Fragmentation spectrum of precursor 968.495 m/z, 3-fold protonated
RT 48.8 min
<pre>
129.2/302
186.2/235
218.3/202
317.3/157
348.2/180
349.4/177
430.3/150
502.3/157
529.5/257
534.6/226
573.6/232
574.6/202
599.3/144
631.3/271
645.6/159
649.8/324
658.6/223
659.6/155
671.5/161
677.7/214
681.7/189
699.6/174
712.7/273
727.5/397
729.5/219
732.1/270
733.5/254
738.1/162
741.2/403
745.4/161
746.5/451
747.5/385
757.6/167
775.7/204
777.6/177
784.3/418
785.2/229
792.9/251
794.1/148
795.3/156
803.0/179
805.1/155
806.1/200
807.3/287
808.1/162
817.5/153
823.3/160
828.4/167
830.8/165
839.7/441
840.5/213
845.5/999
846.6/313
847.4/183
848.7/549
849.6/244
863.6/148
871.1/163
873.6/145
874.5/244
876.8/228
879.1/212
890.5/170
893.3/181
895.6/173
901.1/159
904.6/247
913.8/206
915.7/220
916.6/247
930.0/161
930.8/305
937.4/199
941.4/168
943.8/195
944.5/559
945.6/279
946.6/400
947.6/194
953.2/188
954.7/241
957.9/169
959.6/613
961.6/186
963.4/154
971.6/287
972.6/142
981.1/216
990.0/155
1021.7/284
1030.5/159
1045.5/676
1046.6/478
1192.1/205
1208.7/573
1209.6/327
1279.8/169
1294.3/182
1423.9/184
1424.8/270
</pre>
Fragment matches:
m/z 129.2: y1-H2O
m/z 186.2: b2
m/z 218.3: y2
m/z 317.3: y3
m/z 502.3: y5
m/z 631.3: y6
m/z 712.7: y13++
m/z 727.5: b6
m/z 732.1: b13-H2O++
m/z 741.2: b13++
m/z 746.5: y7
m/z 784.3: b14++
m/z 839.7: b22+++ or b15-H2O++
m/z 845.5: y8
m/z 846.6: y8 isotope
m/z 848.7: b15++
m/z 874.5: b7
m/z 930.0: b16++
m/z 930.8: y17++
m/z 944.5: y9
m/z 945.6: y9 isotope
m/z 1045.5: y10
m/z 1046.6: y10 isotope
m/z 1208.7: y11
m/z 1209.6: y11 isotope
m/z 1294.3: b23++
m/z 1423.9: y25++ or y13
Proposed peptides:
  GKPIH[+57.0215]HFLGTSTFSQYTVVDENAVAK | very low, 30%
  GKPIHH[+57.0215]FLGTSTFSQYTVVDENAVAK | very low, 30%
  GK[+57.0215]PIHHFLGTSTFSQYTVVDENAVAK | very low, 10%
  other | very low, 30%
Observed mass: 2902.463 Da

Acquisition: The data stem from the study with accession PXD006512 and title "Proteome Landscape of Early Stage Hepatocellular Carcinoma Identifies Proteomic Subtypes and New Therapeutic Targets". The sample derives from Homo sapiens. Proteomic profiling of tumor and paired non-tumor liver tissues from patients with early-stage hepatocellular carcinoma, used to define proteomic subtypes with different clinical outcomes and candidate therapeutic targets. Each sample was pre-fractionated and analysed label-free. Peptides were generated by digestion with trypsin. The spectra come from Orbitrap Fusion, and fragmentation was by HCD. Low-resolution MS/MS; allow 0.5 m/z on fragment masses.